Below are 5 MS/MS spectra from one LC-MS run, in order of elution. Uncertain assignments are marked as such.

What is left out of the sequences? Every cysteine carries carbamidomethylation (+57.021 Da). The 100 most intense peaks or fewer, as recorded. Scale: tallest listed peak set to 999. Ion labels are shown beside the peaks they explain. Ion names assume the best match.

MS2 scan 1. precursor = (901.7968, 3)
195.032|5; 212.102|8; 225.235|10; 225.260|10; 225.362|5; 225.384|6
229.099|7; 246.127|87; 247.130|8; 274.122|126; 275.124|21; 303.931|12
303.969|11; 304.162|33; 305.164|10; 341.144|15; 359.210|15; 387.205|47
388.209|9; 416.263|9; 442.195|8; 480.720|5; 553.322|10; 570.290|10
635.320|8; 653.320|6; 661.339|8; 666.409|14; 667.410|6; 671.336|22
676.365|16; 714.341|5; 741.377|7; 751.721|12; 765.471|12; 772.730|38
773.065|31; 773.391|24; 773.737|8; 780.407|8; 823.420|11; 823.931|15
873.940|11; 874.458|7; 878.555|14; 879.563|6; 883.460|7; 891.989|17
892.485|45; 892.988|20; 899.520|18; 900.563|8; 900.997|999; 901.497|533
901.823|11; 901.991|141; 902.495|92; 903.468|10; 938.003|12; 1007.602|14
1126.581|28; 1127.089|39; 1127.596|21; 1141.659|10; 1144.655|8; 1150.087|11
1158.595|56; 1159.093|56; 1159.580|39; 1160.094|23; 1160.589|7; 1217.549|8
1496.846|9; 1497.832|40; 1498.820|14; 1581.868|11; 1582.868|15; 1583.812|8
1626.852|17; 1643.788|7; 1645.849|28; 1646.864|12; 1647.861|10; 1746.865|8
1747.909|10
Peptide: no confident match
Measured neutral mass: 2702.369 Da

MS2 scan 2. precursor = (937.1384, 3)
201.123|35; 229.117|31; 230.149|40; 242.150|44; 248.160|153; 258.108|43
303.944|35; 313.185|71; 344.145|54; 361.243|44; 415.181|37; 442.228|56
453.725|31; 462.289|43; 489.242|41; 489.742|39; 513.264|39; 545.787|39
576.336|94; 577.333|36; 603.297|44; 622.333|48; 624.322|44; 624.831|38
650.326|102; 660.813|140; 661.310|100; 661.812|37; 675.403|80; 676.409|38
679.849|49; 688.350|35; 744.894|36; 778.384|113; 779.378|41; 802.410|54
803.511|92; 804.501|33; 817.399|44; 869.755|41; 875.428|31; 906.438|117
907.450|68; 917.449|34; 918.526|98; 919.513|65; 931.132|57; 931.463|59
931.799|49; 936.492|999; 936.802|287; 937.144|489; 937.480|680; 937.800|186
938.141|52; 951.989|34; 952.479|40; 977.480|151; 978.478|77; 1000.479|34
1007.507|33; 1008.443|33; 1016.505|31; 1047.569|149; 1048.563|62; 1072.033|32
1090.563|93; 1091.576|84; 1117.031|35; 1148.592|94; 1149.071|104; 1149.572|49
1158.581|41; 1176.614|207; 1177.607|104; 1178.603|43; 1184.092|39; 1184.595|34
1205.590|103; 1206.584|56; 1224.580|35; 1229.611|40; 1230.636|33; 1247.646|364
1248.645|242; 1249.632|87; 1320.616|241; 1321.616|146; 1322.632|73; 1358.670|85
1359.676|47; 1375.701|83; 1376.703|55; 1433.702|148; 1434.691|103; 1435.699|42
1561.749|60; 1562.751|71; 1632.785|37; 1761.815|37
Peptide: unknown
Measured neutral mass: 2808.393 Da
Several fragments fit a peptide of similar m/z: ALQEAHQQALDDLQAEEDKVNTLTK (3+), giving 248.160 [y2], 313.185 [b3], 361.243 [y3], 442.228 [b4], 462.289 [y4], 513.264 [b5], 576.336 [y5], 650.326 [b6], 675.403 [y6], 778.384 [b7], 906.438 [b8], 918.526 [y8], 977.480 [b9], 1047.569 [y9], 1090.563 [b10], 1176.614 [y10], 1205.590 [b11], 1247.646 [y11], 1320.616 [b12], 1375.701 [y12], 1433.702 [b13]

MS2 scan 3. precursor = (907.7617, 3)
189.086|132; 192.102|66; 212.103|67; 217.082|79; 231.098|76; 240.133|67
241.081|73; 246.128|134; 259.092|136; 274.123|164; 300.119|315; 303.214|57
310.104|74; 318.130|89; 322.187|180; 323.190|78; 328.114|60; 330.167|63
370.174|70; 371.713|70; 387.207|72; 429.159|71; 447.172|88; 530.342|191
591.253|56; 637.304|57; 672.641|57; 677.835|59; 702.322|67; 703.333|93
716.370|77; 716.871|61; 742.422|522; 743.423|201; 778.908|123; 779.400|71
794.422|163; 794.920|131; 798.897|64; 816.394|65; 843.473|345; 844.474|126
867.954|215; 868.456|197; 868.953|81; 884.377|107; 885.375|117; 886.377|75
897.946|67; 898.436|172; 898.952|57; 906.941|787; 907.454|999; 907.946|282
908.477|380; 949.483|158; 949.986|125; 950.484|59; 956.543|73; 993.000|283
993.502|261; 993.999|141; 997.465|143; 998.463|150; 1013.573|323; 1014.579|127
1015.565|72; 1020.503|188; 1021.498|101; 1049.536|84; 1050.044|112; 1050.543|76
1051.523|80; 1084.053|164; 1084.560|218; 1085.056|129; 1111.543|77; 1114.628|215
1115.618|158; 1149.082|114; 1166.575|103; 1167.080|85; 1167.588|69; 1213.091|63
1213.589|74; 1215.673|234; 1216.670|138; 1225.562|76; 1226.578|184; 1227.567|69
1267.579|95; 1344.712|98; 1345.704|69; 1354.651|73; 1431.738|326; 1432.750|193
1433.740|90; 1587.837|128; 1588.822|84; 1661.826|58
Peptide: unknown
Measured neutral mass: 2720.263 Da

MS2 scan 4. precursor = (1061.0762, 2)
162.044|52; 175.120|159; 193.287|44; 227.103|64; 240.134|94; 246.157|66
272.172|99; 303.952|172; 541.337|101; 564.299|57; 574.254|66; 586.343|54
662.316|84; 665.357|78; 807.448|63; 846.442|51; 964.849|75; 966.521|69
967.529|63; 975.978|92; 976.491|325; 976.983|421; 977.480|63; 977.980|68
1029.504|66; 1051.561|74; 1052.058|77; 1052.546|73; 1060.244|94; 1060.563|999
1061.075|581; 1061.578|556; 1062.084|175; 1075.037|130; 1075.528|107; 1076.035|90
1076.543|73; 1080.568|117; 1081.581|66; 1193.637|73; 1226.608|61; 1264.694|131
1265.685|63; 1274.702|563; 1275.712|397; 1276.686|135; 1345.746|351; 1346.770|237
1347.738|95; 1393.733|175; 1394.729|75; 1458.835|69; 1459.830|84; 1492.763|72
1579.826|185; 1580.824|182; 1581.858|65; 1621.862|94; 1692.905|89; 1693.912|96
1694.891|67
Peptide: unidentified
Measured neutral mass: 2120.138 Da
Several fragments fit a peptide of similar m/z: AVEKLSVEALNSLTGEFKGK (2+), giving 541.337 [b5], 966.521 [y9], 1080.568 [y10], 1264.694 [y12], 1393.733 [y13], 1579.826 [y15]

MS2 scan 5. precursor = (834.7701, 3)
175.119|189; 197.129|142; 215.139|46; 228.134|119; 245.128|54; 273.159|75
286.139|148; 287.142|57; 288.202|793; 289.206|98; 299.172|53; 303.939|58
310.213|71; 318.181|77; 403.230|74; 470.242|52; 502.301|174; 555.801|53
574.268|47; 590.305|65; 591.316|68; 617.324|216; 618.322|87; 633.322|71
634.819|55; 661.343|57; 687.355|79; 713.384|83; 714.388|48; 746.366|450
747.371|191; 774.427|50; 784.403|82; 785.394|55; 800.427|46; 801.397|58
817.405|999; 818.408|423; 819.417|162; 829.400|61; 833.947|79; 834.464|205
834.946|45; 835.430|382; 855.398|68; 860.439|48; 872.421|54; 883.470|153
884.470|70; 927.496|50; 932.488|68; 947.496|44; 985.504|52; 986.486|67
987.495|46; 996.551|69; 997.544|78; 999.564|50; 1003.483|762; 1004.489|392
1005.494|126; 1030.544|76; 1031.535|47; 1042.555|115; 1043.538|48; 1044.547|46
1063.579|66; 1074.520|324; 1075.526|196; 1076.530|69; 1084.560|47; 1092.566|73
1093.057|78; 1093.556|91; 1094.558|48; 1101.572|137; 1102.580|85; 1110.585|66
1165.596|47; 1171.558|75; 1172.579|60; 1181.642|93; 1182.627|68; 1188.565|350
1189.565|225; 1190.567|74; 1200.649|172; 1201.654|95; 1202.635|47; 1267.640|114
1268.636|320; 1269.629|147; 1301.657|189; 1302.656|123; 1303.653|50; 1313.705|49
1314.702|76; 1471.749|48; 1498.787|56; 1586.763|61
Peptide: no peptide assigned
Measured neutral mass: 2501.288 Da

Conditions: Biological source: Mus musculus. The protease here was trypsin. Mass spectrometer: Q Exactive HF. Fragmentation method: HCD.